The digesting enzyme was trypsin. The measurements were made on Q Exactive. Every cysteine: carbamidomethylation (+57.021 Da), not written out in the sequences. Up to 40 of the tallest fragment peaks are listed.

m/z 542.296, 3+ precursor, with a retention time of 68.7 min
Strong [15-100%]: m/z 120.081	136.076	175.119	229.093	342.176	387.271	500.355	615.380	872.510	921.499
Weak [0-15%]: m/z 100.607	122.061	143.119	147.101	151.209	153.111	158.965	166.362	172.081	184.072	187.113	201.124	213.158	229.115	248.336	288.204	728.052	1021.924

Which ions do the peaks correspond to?
y1+ +R = 175.119; y2+ +L = 288.204; y3+ +V = 387.271; y4+ +L = 500.355; y5+ +D = 615.380; y8+ +SGL = 872.510; b2+ +NN = 229.093; b3+ +L = 342.176; LV internal = 213.158; imm(F) = 120.081; imm(Y) = 136.076

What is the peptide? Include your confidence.
1. NNLFTYSGLDLVLR, probability 99%

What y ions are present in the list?
y1, y2, y3, y4, y5 and y8.

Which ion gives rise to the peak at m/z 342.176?
m/z 342.176 is labelled b3+, which refers to the first 3 residues (NNL), charge 1+.

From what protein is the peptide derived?
Ribonucleoside-diphosphate reductase (nrdA, S6A803, Treponema pedis), residues 264 to 277.

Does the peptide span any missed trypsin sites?
None were missed.